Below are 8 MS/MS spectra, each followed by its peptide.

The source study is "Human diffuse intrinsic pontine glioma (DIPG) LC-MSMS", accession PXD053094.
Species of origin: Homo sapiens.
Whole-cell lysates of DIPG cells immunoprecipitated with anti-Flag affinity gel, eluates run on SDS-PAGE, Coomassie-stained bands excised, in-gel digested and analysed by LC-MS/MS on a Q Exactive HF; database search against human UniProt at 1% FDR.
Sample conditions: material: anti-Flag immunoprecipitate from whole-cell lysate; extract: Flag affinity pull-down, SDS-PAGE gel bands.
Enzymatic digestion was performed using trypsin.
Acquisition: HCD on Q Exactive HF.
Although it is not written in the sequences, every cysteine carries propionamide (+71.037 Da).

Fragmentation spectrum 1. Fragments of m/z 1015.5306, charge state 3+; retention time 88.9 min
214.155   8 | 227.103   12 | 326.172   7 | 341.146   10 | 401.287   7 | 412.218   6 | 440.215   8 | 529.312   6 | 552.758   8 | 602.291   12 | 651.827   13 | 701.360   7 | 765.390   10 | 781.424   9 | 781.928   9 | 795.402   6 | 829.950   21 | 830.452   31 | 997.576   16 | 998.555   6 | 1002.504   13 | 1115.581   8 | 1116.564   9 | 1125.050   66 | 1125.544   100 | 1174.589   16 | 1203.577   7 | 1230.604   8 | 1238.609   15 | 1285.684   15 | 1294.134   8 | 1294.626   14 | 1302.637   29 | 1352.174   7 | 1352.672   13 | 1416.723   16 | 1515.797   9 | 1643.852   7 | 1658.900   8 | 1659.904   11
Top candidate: HVDAHATLSDGVVVQVMGLLSNSGQPERK [0.90]
PTMs: none
Chemical formula: C129H214N40O43S
Mass error: +6.3 ppm
Observed mass: 3043.570 Da
Assigned peaks:
y4 529.312
b11^2+ 552.758
b12^2+ 602.291
b13^2+ 651.827
b14^2+ 701.360
b15^2+ 765.390
y9 1002.504
y10 1115.581
b12 1203.577
y12 1285.684
b13 1302.637
y13 1416.723
y14 1515.797
y15 1643.852

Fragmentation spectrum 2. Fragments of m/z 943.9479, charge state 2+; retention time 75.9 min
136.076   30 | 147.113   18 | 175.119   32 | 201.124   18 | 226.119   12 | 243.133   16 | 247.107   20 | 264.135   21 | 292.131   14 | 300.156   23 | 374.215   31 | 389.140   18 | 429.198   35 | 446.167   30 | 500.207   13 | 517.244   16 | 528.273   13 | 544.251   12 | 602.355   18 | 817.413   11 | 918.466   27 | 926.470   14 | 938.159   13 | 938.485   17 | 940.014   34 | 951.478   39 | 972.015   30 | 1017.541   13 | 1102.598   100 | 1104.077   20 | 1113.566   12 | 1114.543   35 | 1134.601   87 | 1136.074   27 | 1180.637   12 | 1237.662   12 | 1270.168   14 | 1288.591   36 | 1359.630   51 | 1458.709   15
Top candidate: ADIEVACYGYEGIDAVK [0.99]
PTMs: only the fixed ones
Chemical formula: C83H127N19O29S
Mass error: +2.4 ppm
Observed mass: 1885.881 Da
Assigned peaks:
immonium Y 136.076
y1 147.113
b3 300.156
b4 429.198
b5 528.273
y6 602.355
y9 951.478
y10 1114.543
y11 1288.591
y12 1359.630
y13 1458.709

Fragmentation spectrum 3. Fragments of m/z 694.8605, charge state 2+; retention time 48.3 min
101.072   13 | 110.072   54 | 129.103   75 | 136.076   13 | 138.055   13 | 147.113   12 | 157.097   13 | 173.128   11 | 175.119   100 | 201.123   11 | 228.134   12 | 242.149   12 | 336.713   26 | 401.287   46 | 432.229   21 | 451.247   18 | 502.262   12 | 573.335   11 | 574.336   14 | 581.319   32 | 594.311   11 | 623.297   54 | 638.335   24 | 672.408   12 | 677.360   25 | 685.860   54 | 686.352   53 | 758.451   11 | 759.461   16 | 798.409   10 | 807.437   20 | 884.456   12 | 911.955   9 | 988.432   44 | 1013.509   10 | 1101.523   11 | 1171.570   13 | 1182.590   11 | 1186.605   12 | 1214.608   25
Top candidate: LSSAENDRDILR [0.99]
PTMs: none
Chemical formula: C56H97N19O22
Mass error: +0.6 ppm
Observed mass: 1387.706 Da
Assigned peaks:
a2 173.128
y1 175.119
b2 201.123
y3 401.287
y7^2+ 451.247
y5 672.408
p-H2O^2+ 685.860
p-NH3^2+ 686.352
y7-NH3 884.456
b9 988.432
y8-NH3 1013.509
b10 1101.523
y10-NH3 1171.570
a11 1186.605
b11 1214.608

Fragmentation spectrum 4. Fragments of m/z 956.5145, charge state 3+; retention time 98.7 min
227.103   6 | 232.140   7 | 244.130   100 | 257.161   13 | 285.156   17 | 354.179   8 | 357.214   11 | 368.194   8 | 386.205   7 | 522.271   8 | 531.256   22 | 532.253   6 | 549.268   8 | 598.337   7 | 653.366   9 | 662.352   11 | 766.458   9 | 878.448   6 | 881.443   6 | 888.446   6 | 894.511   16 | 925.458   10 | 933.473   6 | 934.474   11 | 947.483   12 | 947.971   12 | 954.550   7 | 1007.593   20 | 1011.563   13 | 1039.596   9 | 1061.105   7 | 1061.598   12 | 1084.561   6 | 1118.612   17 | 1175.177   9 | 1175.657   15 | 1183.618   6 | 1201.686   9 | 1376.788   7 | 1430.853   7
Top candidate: GISNM(ox)LDVNGLFTLSHITQLVLSHNK [0.90]
PTMs: oxidation on M5
Chemical formula: C126H207N35O39S
Mass error: +7.2 ppm
Observed mass: 2866.522 Da
Assigned peaks:
y2-NH3 244.130
internal NGL 285.156
b4-H2O 354.179
y5 598.337
y17^2+ 954.550
y18^2+ 1011.563
y9 1039.596
y19^2+ 1061.105
y19^2+ isotope 1061.598
y20^2+ 1118.612
y21^2+ 1175.177
b22-NH3^2+ 1183.618
y12 1376.788

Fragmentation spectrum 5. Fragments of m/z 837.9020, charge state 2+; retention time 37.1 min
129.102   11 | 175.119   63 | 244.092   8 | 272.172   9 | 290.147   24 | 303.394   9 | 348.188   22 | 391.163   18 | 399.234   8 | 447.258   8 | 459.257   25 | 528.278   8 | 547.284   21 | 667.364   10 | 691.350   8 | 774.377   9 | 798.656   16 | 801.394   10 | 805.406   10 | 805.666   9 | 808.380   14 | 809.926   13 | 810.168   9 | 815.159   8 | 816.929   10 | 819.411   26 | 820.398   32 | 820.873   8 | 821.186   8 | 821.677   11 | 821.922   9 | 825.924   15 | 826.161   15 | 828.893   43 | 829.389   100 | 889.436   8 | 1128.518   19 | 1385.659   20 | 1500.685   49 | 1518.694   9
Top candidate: RLEEEEAAAEKEDR [0.99]
PTMs: none
Chemical formula: C67H111N21O29
Mass error: +2.3 ppm
Observed mass: 1673.789 Da
Assigned peaks:
y1 175.119
y2 290.147
b3 399.234
b4 528.278
y4 547.284
p-H2O^2+ 828.893
p-NH3^2+ 829.389
y8 889.436
b10 1128.518
b12 1385.659
b13 1500.685
y13 1518.694

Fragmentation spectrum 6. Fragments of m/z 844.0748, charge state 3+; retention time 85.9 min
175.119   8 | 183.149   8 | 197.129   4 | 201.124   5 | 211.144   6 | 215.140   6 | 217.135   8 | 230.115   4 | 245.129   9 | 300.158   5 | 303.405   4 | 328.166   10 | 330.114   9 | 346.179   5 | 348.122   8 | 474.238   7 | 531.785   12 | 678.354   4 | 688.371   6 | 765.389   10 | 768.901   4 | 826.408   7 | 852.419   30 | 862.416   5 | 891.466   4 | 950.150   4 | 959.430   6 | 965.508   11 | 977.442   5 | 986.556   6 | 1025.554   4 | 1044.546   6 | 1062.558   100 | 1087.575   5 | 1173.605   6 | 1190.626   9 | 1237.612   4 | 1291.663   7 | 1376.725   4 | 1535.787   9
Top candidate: MSEITTSSSAPFTQPLSSNEIFR [0.90]
PTMs: none
Chemical formula: C109H172N28O39S
Mass error: -1.2 ppm
Observed mass: 2529.203 Da
Assigned peaks:
y1 175.119
internal PL-CO 183.149
internal IT-H2O 197.129
internal LS 201.124
internal PL 211.144
internal IT 215.140
internal PF-CO 217.135
internal TQ 230.115
internal PF 245.129
internal PFT-H2O 328.166
b3-H2O 330.114
internal PFT 346.179
b3 348.122
internal PFTQ 474.238
y9^2+ 531.785
y5 678.354
y6 765.389
y7 852.419
y8 965.508
y9-H2O 1044.546
y9 1062.558
y10-NH3 1173.605
y10 1190.626
y11 1291.663
y13 1535.787

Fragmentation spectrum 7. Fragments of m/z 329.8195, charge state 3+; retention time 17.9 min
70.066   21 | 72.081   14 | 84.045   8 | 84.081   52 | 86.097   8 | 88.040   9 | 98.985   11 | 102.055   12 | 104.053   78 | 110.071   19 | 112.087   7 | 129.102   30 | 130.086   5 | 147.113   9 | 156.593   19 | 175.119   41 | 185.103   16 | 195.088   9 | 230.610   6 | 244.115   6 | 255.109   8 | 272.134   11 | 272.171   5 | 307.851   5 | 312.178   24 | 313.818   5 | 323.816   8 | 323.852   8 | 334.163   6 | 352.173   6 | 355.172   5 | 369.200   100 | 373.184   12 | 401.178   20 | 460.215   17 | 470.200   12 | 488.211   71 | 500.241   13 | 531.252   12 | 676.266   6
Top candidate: DRESMGHR [0.99]
PTMs: none
Chemical formula: C37H62N16O14S
Mass error: +1.5 ppm
Observed mass: 986.437 Da
Assigned peaks:
immonium E-H2O 84.045
a1 88.040
immonium E 102.055
immonium M 104.053
immonium H 110.071
immonium R-NH3 112.087
y2^2+ 156.593
y1 175.119
y3^2+ 185.103
internal GH 195.088
b2-NH3 255.109
b2 272.134
y2 312.178
p-H2O^3+ 323.816
y3-NH3 352.173
y3 369.200
a3 373.184
b3 401.178
a4 460.215
b4-H2O 470.200
b4 488.211
y4 500.241
b6 676.266

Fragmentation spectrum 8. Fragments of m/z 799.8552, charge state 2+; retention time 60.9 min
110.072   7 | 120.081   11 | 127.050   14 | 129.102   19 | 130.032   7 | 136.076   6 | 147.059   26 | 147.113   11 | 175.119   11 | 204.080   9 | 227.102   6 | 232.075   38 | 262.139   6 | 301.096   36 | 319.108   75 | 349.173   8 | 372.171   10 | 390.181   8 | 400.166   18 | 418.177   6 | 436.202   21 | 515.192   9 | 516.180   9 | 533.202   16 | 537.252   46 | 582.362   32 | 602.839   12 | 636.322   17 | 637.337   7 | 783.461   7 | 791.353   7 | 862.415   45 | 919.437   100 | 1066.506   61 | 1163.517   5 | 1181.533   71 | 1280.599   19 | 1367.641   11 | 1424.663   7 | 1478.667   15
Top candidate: CGSVDFGPEVTSSDK [0.99]
PTMs: only the fixed ones
Chemical formula: C66H103N17O27S
Mass error: +1.8 ppm
Observed mass: 1597.696 Da
Assigned peaks:
immonium F 120.081
y1-H2O 129.102
a1 147.059
y1 147.113
a2 204.080
internal PE 227.102
b2 232.075
y2 262.139
b3-H2O 301.096
b3 319.108
y3 349.173
a4 390.181
b4-H2O 400.166
b4 418.177
y4 436.202
b5-H2O 515.192
b5 533.202
y5 537.252
y6 636.322
y8 862.415
y9 919.437
y10 1066.506
y11 1181.533
y12 1280.599
y13 1367.641
y14 1424.663